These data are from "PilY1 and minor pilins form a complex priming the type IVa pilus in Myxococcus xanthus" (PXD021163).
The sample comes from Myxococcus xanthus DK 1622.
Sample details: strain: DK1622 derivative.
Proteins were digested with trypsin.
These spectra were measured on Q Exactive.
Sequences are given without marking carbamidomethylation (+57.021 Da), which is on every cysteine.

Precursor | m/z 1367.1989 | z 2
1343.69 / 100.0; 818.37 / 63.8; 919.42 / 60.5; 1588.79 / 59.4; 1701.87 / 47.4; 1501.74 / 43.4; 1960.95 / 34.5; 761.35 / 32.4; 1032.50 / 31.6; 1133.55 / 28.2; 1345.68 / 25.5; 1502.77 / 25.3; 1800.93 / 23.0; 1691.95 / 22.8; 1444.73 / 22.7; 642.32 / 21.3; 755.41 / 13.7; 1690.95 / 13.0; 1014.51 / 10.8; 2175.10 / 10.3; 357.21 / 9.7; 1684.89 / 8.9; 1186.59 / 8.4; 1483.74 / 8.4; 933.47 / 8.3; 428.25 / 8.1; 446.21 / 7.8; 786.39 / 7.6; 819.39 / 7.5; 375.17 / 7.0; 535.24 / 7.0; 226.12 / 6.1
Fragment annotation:
y3-18	357.21
int. TLC	375.17
int. ATLC	446.21
y4	535.24
b7-18	642.32
b8-18	755.41
y6	761.35
y15-17^2	786.39
y7	818.37
y8	919.42
b9	933.47
b10-18	1014.51
b10	1032.50
y10	1133.55
y12	1343.69
y13	1444.73
y14-18	1483.74
y14	1501.74
y15	1588.79
b17	1701.87
y17	1800.93
y18	1960.95
y20	2175.10
Matches:
#1 LAMTAATLCVLSGTPLTLTGPECVEK - 99%
Modified residues: only the fixed ones
Elemental formula: C117H201N29O39S3
Calculated monoisotopic mass: 2732.3799 Da
Bond coverage: 14 of 25
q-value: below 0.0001
Protein match: 3-phosphoshikimate 1-carboxyvinyltransferase (MXAN_3520, Q1D6K9)
Observed mass: 2732.383 Da
Order not fixed by the main ion series: L1-A6, T7-L8, P15-L16, P21-E22, C23-K26